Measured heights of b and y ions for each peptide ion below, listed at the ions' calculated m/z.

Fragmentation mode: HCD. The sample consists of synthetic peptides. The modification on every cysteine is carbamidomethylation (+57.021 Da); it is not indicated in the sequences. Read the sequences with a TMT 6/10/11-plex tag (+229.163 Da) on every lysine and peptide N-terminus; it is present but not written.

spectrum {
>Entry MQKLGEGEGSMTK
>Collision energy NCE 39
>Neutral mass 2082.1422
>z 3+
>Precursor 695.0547
mass      RA        annotation
=============================
361.211   7         b1
376.276   11        y1
423.767   5         b3^2+
477.323   7         y2
480.309   4         b4^2+
489.269   3         b2
508.820   3         b5^2+
573.341   7         b6^2+
601.852   3         b7^2+
608.364   3         y3
666.373   6         b8^2+
694.884   13        b9^2+
695.396   100       y4
738.400   6         b10^2+
752.417   7         y5
797.947   3         y11^2+
803.920   3         b11^2+
846.527   1         b3
854.444   2         b12^2+
861.977   3         y12^2+
881.460   1         y6
938.481   6         y7
1124.546  4         y9
1237.630  2         y10
}

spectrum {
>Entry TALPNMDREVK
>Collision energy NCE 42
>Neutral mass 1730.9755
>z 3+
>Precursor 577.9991
mass      RA        annotation
=============================
331.218   42        b1
376.276   67        y1
380.748   59        y4^2+
402.255   100       b2
438.261   3         y5^2+
475.344   33        y2
503.781   3         y6^2+
515.339   97        b3
564.805   6         b8^2+
604.387   23        y3
609.329   20        y8^2+
629.327   4         b9^2+
665.871   7         y9^2+
678.861   1         b10^2+
701.390   10        y10^2+
726.435   19        b5
760.488   4         y4
857.475   2         b6
875.515   1         y5
972.502   6         b7
1120.598  1         y7
1217.651  12        y8
}

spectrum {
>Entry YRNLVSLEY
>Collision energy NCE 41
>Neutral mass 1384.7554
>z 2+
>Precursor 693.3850
mass      RA        annotation
=============================
182.081   61        y1
311.124   4         y2
388.734   54        b4^2+
393.234   16        b1
438.269   48        b5^2+
481.785   100       b6^2+
538.327   25        b7^2+
549.335   18        b2
602.848   18        b8^2+
663.378   20        b3
776.462   36        b4
875.530   25        b5
962.562   46        b6
993.536   5         y8
1075.646  9         b7
1204.689  4         b8
}

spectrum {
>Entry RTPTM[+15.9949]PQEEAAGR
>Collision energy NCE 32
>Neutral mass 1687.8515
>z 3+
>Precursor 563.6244
mass      RA        annotation
=============================
175.119   40        y1
374.215   60        y4
416.731   40        b5^2+
429.209   80        y8^2+
503.257   60        y5
529.287   20        b7^2+
593.808   40        b8^2+
632.300   60        y6
658.329   60        b9^2+
693.848   40        b10^2+
729.366   20        b11^2+
757.877   20        b12^2+
857.411   100       y8
}

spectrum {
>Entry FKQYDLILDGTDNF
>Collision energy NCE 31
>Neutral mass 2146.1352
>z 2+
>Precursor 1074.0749
mass      RA        annotation
=============================
280.129   5         y2
377.239   4         b1
395.156   2         y3
496.204   1         y4
553.225   2         y5
668.252   2         y6
683.910   66        b7^2+
734.497   5         b2
740.452   30        b8^2+
781.336   5         y7
797.966   100       b9^2+
826.477   13        b10^2+
862.555   4         b3
877.000   12        b11^2+
894.420   1         y8
934.514   36        b12^2+
991.535   17        b13^2+
1025.618  3         b4
1140.645  17        b5
1253.729  13        b6
1366.813  16        b7
1479.898  7         b8
1594.925  6         b9
1651.946  2         b10
}

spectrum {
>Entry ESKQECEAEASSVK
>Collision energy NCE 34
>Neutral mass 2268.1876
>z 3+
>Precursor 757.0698
mass      RA        annotation
=============================
359.213   14        b1
376.276   38        y1
402.255   10        b3^2+
446.245   5         b2
466.284   10        b4^2+
475.344   20        y2
530.806   34        b5^2+
562.376   25        y3
610.821   20        b6^2+
649.408   44        y4
675.342   63        b7^2+
710.861   59        b8^2+
720.445   46        y5
775.382   100       b9^2+
810.901   58        b10^2+
849.488   26        y6
854.417   25        b11^2+
897.933   12        b12^2+
920.525   17        y7
947.467   8         b13^2+
955.998   16        y13^2+
1049.568  12        y8
1209.598  5         y9
}

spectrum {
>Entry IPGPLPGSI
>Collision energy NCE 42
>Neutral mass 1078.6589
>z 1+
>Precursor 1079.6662
mass      RA        annotation
=============================
132.102   6         y1
219.134   20        y2
276.155   8         y3
343.254   100       b1
373.208   76        y4
440.307   8         b2
486.292   4         y5
497.328   25        b3
583.345   1         y6
594.381   3         b4
707.465   2         b5
737.419   3         y8
}

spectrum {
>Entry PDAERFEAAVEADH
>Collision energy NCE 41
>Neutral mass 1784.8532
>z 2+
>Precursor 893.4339
mass      RA        annotation
=============================
156.077   100       y1
271.104   27        y2
342.141   10        y3
442.250   32        b2
471.183   5         y4
513.287   8         b3
537.775   11        b7^2+
570.252   2         y5
573.293   8         b8^2+
608.812   15        b9^2+
642.330   15        b4
658.346   10        b10^2+
722.867   12        b11^2+
798.431   3         b5
815.899   6         b13^2+
1074.542  6         b7
1144.538  2         y10
1145.579  4         b8
1216.616  6         b9
1315.684  2         b10
1344.618  2         y12
1444.727  4         b11
1630.791  3         b13
}